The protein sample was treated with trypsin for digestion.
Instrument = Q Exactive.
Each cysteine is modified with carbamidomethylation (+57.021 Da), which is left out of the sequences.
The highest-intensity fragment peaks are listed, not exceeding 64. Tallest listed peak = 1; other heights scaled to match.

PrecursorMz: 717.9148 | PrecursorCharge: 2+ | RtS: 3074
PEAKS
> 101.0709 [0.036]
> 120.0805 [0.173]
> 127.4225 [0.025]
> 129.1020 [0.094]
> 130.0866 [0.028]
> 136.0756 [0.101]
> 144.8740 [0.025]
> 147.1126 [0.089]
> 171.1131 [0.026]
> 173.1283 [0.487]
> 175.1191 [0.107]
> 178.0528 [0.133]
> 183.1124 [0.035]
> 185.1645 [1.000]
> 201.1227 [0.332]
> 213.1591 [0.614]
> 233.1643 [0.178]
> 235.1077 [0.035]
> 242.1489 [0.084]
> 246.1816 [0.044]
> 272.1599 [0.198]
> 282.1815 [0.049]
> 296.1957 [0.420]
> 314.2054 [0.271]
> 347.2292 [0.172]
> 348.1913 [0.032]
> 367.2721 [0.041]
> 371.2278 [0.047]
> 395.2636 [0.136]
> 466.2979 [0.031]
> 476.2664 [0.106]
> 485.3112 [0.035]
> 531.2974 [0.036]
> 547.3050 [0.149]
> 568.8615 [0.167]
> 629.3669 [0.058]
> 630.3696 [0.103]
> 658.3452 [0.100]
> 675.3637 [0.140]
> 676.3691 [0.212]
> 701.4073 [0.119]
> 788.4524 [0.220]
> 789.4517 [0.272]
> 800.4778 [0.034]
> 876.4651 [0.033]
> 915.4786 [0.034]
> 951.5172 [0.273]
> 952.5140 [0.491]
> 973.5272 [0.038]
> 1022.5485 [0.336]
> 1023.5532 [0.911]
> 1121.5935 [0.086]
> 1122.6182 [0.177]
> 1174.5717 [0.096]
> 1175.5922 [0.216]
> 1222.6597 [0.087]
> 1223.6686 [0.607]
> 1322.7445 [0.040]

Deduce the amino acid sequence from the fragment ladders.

Neutral mass 1433.815 Da (precursor m/z 717.9148, 2+).

We read the y series from the C-terminus, starting from water plus a proton (19.018):
y1 147.1126: +128.0948 = K
y2 246.1816: +99.0690 = V
y3 347.2292: +101.0476 = T
y4 476.2664: +129.0372 = E
y5 547.3050: +71.0386 = A
y6 675.3637: +128.0587 = Q
y7 788.4524: +113.0887 = L/I
y8 951.5172: +163.0648 = Y
y9 1022.5485: +71.0313 = A
y11 1222.6597: +200.1112 = a gap that may be L/I + S, or T + V (this step gives no order)
From: last y ion; to: whole peptide (MH+); difference: 212.16 = a gap that may be L/I + V (this step gives no order)

The b ladder begins at 1.007 (a proton) and is read from the N-terminus:
b2 213.1591: +212.1518 = a gap that may be L/I + V (this step gives no order)
b3 314.2054: +101.0463 = T

Given the precursor mass, the b ion at 314.2054 and the y ion at 1022.5485 break bonds that are 99.08 apart: V

Putting the steps together: {212.1518}TVAYLQAETVK. This is not a full sequence. I and L are not distinguished.

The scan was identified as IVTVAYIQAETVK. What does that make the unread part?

212.1518 = IV (calculated 212.152)
Calculated mass 1433.813 Da; observed 1433.815 Da.

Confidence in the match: 0.99
Ion assignments: y(1) at 147.1126, y(2) at 246.1816, y(3) at 347.2292, y(4) at 476.2664, y(5) at 547.3050, y(6) at 675.3637, y(7) at 788.4524, y(8) at 951.5172, y(9) at 1022.5485, y(11) at 1222.6597, b(2) at 213.1591, b(3) at 314.2054, y(1)-H2O at 129.1020, y(1)-NH3 at 130.0866, y(6)-NH3 at 658.3452, b(3)-H2O at 296.1957, b(4)-H2O at 395.2636, b(5)-H2O at 466.2979, b(6)-H2O at 629.3669, a(2) at 185.1645, internal VA at 171.1131, internal VT-CO at 173.1283, internal VT-H2O at 183.1124, internal VT at 201.1227, internal AY at 235.1077, internal IQ at 242.1489, internal TVA at 272.1599, internal AYI at 348.1913, internal VTVA at 371.2278, Imm-Q at 101.0709, Imm-Y at 136.0756